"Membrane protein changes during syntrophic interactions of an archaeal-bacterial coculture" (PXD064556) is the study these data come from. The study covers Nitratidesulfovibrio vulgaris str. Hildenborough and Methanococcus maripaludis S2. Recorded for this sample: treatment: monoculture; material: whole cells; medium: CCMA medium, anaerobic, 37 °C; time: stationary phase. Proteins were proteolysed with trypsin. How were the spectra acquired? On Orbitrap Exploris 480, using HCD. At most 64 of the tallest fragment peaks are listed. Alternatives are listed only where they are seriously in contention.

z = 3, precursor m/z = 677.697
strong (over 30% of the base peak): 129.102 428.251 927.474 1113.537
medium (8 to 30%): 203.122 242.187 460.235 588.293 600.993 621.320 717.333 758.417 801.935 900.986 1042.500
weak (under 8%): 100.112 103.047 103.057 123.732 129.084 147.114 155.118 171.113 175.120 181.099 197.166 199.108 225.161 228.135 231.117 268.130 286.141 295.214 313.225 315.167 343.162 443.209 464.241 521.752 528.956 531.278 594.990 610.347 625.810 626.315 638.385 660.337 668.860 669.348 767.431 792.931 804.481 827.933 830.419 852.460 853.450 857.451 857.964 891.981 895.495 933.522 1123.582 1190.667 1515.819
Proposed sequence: VMPTSPEVEKESLKESLK
Estimated confidence: highly likely, 90%
Competing matches: none
Mods: none
Molecular formula: C88H151N21O31S
Calculated mass: 2030.0606 Da
Explained intensity: 26%
Protein: Elongation factor 1-beta (ef1b, Q6LXF0)
Protein's organism: Methanococcus maripaludis
Observed mass: 2030.069 Da
Identified fragments: 129.10 -> y1-18; 147.11 -> y1; 203.12 -> a2; 231.12 -> b2; 600.99 -> y16^3; 758.42 -> y13^2; 792.93 -> y14-18^2; 801.94 -> y14^2; 804.48 -> y7; 852.46 -> y15^2; 891.98 -> y16-18^2; 900.99 -> y16^2; 933.52 -> y8; 1190.67 -> y10; 1515.82 -> y13
Further peaks fit a co-eluting peptide: LKADPLEGAPMGR (2+), giving 175.12 -> y1; 242.19 -> b2; 313.23 -> b3; 428.25 -> b4; 460.24 -> y4; 588.29 -> y6; 638.39 -> b6; 717.33 -> y7; 767.43 -> b7; 830.42 -> y8; 895.50 -> b9; 927.47 -> y9; 1042.50 -> y10; 1113.54 -> y11; 1123.58 -> b11